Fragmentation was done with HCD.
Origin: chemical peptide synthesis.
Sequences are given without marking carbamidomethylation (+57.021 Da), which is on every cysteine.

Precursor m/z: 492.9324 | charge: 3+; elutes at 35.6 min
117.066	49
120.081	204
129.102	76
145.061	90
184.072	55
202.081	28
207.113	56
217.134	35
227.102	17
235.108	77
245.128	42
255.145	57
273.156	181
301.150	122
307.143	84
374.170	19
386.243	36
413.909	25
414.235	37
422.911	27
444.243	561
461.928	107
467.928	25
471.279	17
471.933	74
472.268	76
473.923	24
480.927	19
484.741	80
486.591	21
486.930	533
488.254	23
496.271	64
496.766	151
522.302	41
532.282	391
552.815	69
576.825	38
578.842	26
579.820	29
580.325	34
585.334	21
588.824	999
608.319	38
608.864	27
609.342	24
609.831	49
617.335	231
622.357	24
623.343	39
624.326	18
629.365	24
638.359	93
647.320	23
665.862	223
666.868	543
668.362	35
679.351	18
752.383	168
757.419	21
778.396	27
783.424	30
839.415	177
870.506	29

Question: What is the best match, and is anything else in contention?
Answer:
1. GSGVLATLSLRDCK - 0.99

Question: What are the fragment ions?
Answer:
a_2+: 117.066
y_1-H2O+: 129.102
b_2+: 145.061
b_3-H2O+: 184.072
b_3+: 202.081
a_4+: 273.156
b_4+: 301.150
y_2+: 307.143
a_5+: 386.243
b_5+: 414.235
y_13+++: 473.923
precursor-H2O+++: 486.930
y_8-NH3++: 488.254
y_8++: 496.766
y_9++: 532.282
b_12-H2O++: 576.825
y_10-H2O++: 579.820
y_10-H2O++ M+1: 580.325
y_10++: 588.824
y_11++: 638.359
y_12++: 666.868